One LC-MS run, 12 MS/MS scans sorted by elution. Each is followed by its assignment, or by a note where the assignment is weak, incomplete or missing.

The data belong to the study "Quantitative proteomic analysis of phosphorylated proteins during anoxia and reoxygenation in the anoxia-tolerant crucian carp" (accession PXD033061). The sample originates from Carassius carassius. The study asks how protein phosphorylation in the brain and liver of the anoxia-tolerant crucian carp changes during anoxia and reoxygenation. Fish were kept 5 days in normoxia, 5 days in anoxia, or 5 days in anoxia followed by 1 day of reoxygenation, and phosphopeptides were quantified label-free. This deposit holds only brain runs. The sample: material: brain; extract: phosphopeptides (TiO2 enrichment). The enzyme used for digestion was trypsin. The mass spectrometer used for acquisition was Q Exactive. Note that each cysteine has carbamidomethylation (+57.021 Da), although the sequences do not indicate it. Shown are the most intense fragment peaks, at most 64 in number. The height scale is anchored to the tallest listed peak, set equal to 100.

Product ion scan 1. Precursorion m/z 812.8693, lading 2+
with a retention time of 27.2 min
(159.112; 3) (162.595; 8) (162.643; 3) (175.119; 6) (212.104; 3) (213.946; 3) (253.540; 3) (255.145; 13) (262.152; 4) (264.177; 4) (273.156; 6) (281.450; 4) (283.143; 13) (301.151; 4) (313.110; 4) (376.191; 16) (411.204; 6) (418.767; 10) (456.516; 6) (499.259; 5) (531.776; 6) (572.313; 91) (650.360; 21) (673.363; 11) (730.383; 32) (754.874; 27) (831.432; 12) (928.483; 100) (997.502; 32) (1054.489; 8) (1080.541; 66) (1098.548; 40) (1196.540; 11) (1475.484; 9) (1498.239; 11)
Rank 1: GGSVQTS(+79.97)PTGTPVNSR, probability 99%
Annotated peaks: 175.119: y1, 262.152: y2, 273.156: a4, 283.143: b4-H2O, 301.151: b4, 376.191: y3, 411.204: b5-H2O, 499.259: y10-H3PO4^2, 572.313: y5, 673.363: y6, 730.383: y7, 831.432: y8, 928.483: y9, 997.502: y10-H3PO4, 1098.548: y11-H3PO4, 1196.540: y11

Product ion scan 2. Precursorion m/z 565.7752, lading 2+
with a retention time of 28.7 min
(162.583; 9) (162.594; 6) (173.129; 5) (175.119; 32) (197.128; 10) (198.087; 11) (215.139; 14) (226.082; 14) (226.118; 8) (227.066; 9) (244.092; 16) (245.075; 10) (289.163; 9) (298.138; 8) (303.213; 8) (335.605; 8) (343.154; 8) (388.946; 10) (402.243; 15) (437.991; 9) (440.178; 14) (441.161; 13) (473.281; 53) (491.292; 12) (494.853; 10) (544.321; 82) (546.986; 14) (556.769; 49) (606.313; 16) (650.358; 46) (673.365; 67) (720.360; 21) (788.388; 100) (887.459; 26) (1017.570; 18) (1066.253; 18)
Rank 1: QDVDEAALNR, probability 99%
Annotated peaks: 175.119: y1, 226.082: b2-H2O, 227.066: b2-NH3, 244.092: b2, 245.075: internal-DE, 289.163: y2, 402.243: y3, 440.178: b4-H2O, 441.161: b4-NH3, 473.281: y4, 544.321: y5, 556.769: precursor-H2O^2, 673.365: y6, 788.388: y7, 887.459: y8

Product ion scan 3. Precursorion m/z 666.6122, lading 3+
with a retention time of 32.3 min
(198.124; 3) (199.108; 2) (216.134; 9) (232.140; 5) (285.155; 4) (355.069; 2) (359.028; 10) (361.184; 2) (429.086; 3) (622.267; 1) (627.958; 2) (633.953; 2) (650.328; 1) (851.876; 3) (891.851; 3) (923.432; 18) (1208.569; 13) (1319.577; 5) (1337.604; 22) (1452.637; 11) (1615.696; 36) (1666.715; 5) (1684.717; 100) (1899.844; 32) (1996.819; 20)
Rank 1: SKS(+79.97)YDEGLDNYREEGR, probability 95%; alternatively SKSY(+79.97)DEGLDNYREEGR, probability 5%
Annotated peaks, taking the likeliest candidate: 198.124: b2-H2O, 199.108: b2-NH3, 216.134: b2, 232.140: y2, 285.155: b3-H3PO4, 361.184: y3, 633.953: precursor-H3PO4^3, 891.851: y14^2, 923.432: y7, 1208.569: y10, 1337.604: y11, 1452.637: y12, 1615.696: y13, 1684.717: y14-H3PO4

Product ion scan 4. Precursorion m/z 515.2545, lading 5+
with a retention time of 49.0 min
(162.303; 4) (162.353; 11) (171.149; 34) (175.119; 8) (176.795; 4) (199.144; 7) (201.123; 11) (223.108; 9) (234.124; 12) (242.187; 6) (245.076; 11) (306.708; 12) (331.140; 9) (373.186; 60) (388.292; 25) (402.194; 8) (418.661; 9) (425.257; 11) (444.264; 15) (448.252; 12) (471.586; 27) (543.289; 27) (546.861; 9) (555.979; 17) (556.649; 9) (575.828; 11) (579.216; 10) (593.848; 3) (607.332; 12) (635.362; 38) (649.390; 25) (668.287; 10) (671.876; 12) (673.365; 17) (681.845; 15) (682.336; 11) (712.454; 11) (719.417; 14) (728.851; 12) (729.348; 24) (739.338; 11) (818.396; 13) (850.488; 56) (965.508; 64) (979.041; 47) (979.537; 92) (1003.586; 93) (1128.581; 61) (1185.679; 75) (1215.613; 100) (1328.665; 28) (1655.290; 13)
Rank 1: VVSTGGHDLASGEFSYDSKANKFR, probability 90%
Annotated peaks: 171.149: a2, 175.119: y1, 199.144: b2, 635.362: y5, 681.845: y11^2, 729.348: y20^3, 818.396: y14^2, 850.488: y7, 1128.581: y9, 1215.613: y10

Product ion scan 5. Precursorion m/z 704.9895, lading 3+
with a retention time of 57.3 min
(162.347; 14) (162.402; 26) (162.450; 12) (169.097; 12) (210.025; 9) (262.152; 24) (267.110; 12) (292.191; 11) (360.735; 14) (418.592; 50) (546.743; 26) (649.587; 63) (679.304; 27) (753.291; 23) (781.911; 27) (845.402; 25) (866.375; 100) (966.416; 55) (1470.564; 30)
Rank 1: RSS(+79.97)VQDLPAIGTESSQDSR, probability 45%; alternatively RS(+79.97)SVQDLPAIGTESSQDSR, probability 45%
Annotated peaks, taking the likeliest candidate: 169.097: internal-PA, 262.152: y2, 679.304: y6, 753.291: b6, 866.375: b7, 966.416: y9

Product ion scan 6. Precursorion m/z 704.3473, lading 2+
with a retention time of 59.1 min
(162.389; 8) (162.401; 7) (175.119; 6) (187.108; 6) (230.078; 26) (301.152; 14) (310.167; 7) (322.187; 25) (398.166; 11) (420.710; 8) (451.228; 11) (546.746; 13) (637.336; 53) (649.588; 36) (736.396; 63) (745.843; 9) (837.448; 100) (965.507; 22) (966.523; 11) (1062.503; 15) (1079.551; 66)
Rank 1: GGDVNQTVSVEFR, probability 99%
Annotated peaks: 175.119: y1, 187.108: internal-VS, 230.078: b3, 322.187: y2, 451.228: y3, 637.336: y5, 736.396: y6, 837.448: y7, 965.507: y8, 1079.551: y9

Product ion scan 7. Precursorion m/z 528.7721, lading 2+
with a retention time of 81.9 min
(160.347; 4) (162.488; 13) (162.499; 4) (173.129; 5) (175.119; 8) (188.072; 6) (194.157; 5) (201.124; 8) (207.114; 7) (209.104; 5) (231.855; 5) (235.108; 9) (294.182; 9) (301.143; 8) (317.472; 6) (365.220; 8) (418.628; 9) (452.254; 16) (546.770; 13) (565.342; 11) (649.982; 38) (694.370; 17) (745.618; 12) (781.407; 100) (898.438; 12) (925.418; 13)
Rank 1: GAFSEISAFK, probability 99%
Annotated peaks: 173.129: internal-IS-CO, 201.124: internal-IS, 207.114: internal-FS-CO, 235.108: internal-FS, 294.182: y2, 365.220: y3, 452.254: y4, 565.342: y5, 694.370: y6, 781.407: y7

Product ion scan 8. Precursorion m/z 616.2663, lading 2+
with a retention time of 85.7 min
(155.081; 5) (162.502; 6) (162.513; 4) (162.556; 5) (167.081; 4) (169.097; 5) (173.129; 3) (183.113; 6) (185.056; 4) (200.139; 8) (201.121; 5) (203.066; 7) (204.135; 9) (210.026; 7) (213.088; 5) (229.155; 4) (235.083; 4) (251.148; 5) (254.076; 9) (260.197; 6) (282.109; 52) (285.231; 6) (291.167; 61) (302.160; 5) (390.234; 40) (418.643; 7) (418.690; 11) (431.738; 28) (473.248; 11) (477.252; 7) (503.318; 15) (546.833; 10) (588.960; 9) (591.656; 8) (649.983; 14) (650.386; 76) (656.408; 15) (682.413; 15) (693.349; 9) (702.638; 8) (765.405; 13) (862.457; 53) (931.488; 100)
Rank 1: DSS(+79.97)PDFLVSGK, probability 95%; alternatively DS(+79.97)SPDFLVSGK, probability 5%
Annotated peaks, taking the likeliest candidate: 185.056: b2-H2O, 203.066: b2, 204.135: y2, 213.088: internal-PD, 291.167: y3, 390.234: y4, 431.738: y8^2, 503.318: y5, 650.386: y6, 765.405: y7, 862.457: y8, 931.488: y9-H3PO4

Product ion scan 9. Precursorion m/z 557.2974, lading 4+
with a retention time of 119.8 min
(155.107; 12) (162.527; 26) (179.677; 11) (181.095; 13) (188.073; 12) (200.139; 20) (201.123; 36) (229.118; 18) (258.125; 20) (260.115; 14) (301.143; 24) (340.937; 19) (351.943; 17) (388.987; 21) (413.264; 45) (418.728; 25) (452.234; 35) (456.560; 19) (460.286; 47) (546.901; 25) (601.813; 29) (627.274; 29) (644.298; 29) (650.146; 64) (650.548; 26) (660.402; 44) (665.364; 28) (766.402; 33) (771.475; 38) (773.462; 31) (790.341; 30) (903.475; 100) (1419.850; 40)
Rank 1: GASDNKAPVLAWIHTVEVYR, probability 90%
Annotated peaks: 452.234: y7^2, 601.813: y9^2, 627.274: b7-NH3, 644.298: b7, 665.364: y5, 766.402: y6, 903.475: y7

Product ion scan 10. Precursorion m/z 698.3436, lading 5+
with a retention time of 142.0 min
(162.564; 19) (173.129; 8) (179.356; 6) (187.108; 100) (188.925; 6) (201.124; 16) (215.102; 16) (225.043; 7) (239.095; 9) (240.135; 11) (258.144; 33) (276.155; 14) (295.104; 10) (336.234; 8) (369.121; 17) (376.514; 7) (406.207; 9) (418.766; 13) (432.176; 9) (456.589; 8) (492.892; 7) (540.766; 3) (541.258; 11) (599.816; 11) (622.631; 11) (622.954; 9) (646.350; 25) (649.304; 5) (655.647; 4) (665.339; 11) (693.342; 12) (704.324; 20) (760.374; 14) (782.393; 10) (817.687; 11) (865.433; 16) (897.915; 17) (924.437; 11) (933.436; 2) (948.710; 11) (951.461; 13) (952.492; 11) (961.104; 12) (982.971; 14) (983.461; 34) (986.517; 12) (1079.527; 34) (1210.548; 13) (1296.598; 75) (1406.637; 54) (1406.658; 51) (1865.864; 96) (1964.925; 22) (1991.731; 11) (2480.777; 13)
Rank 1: DVMQNHLLQMLSLVAMEKPASTSSDDVRDEK, probability 90%
Annotated peaks: 173.129: internal-LS-CO, 187.108: a2, 201.124: internal-LS, 215.102: b2, 258.144: y2-H2O, 276.155: y2, 622.631: y17^3, 646.350: y5, 655.647: y18^3, 693.342: y19^3, 897.915: y16^2, 924.437: y17-H2O^2, 933.436: y17^2, 951.461: b8, 982.971: y18^2, 1079.527: b9, 1210.548: b10, 1406.637: y13, 1865.864: y17, 1964.925: y18

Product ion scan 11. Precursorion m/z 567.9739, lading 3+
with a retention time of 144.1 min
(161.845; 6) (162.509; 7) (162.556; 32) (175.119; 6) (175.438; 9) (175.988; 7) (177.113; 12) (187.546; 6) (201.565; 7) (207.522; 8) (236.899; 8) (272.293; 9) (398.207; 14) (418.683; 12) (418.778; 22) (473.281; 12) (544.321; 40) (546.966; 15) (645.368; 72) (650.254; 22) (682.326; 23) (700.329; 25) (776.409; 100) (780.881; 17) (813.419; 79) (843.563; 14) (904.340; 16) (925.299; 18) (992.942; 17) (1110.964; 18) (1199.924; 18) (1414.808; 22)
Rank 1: DRGNVASLIMTALQGR, probability 90%
Annotated peaks: 175.119: y1, 398.207: b8-H2O^2, 473.281: y4, 544.321: y5, 645.368: y6, 682.326: b7-H2O, 700.329: b7, 776.409: y7, 813.419: b8

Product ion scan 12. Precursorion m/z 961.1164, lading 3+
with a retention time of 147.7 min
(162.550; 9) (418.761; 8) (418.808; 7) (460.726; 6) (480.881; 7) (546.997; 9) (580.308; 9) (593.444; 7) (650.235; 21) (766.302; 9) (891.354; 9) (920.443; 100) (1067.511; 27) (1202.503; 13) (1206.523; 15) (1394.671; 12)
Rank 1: DQHDTFFISDPALAQQFPQDYLER, probability 90%
Annotated peaks: 460.726: y7^2, 580.308: y4, 891.354: b7, 920.443: y7, 1067.511: y8, 1394.671: y11